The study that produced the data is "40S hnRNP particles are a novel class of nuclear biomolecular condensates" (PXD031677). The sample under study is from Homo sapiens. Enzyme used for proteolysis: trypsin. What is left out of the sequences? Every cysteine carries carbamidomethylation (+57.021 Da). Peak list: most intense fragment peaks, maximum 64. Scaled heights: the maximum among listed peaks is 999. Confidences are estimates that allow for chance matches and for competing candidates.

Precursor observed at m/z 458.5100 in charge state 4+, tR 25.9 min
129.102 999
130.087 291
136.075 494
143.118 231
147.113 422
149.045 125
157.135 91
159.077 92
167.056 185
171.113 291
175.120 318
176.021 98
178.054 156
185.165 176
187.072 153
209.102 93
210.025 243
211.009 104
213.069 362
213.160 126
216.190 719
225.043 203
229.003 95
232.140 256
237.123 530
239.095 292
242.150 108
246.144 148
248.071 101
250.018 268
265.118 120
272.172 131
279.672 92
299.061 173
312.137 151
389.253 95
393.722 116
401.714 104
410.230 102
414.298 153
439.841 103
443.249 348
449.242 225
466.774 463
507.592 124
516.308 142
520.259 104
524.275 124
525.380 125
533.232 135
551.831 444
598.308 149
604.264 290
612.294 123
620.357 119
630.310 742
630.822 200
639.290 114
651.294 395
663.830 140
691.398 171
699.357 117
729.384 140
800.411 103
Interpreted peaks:
147.113 y1 +K
620.357 y5
691.398 y6 +A
410.230 y7^2+ +Q
466.774 y8^2+ +L
516.308 y9^2+ +V
551.831 y10^2+ +A
630.310 b6
729.384 b7 +V
800.411 b8 +A
129.102 y1-H2O
130.087 y1-NH3
401.714 y7-NH3^2+
612.294 b6-H2O
242.150 int. AVA
Call: SKVDEAVAVLQAHHAKK
P(correct): 99%
Chemical formula: C80H135N25O24
Calculated mass: 1830.0112 Da
Share of listed intensity explained: 32%
Protein match: Polyadenylate-binding protein 4 (PABPC4, Q13310)
Residues: 614-630
Precursor neutral mass: 1830.011 Da
Residues whose order the peaks leave open: S1-A6, H13-K16